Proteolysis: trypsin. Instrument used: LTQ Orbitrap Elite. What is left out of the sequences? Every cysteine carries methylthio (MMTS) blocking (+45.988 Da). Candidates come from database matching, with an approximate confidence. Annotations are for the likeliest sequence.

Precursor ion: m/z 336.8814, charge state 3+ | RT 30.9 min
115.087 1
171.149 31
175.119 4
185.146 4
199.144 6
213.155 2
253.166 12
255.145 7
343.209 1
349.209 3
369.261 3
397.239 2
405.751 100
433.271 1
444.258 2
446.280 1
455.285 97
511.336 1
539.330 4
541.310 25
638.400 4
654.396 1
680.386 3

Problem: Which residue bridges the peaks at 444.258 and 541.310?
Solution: The gap equals 97.052 and corresponds to proline (P), which has a residue mass of 97.053.

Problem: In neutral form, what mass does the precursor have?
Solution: 1007.622 Da, i.e. (m/z − 1.00728) × 3.

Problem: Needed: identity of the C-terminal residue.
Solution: Arginine (R).

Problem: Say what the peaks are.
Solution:
* 175.119 = y1
* 343.209 = y3
* 444.258 = y4
* 541.310 = y5
* 349.209 = y6++
* 405.751 = y7++
* 455.285 = y8++
* 199.144 = b2
* 255.145 = y2-NH3
* 680.386 = y6-NH3
* 397.239 = y7-NH3++
* 446.280 = y8-H2O++
* 171.149 = a2
* 369.261 = internal-VLR

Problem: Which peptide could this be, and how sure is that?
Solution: VVLRPTAPR
Estimated confidence: 0.99
Other candidates: nothing close

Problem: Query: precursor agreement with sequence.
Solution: The theoretical m/z is 336.8819, which gives an error of -1.6 ppm.